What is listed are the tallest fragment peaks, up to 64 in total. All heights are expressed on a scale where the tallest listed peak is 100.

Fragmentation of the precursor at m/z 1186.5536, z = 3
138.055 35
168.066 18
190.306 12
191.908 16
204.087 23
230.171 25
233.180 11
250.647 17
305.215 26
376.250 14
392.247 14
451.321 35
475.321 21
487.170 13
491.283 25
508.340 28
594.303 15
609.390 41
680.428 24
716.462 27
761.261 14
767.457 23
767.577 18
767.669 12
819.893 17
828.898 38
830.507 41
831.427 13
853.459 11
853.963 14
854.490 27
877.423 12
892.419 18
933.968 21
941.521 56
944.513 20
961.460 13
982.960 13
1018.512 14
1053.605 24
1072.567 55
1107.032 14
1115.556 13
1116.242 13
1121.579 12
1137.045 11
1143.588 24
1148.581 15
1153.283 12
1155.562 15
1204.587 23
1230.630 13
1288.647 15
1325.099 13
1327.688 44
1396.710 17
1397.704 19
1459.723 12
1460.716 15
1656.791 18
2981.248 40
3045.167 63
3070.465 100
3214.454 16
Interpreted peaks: 451.321: y1, 508.340: y2, 609.390: y3, 680.428: y4, 767.457: y5, 854.490: y6, 941.521: y7, 1143.588: y9, 1230.630: y10, 1327.688: y11, 392.247: b1, 831.427: b6, 944.513: b7, 1072.567: b8, 594.303: b9(2+), 1288.647: b10, 1459.723: b12, 982.960: b16(2+), 1396.710: y12-98, 853.459: y15-98(2+), 1137.045: y20-98(2+), 1656.791: b14-98, 828.898: b14-98(2+), 877.423: b15-98(2+), 933.968: b16-98(2+), 305.215: tag ion, 853.963: y15-98(2+) 13C, 1397.704: y12-98 13C, 1460.716: b12 13C
Ranked matches:
#1 (tmtpro)-SHSTGGLQDTGNQS(ph)PLVS(ph)PSAMSSSATGK(tmtpro), confident
Mods: a TMTpro tag on the N-terminus, phosphorylation on S14, phosphorylation on S18 and a TMTpro tag on K29
Molecular formula: C128[13C]14H237N37[15N]4O58P2S
Calculated monoisotopic mass: 3556.6403 Da
Matched intensity: 47%
Backbone bonds with an ion: 18 of 28
Source protein: Neuron navigator 3 (Nav3, Q80TN7)
Species: Mus musculus
Neutral mass: 3556.639 Da
Order not shown by the fragments: H2-G6, G11-N12, Q13-L16, V17-S18, A21-M22

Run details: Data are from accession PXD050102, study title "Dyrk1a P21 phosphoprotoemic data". Organism(s): Mus musculus. Protein digestion was performed with trypsin. Instrument = Orbitrap Fusion; fragmentation = HCD.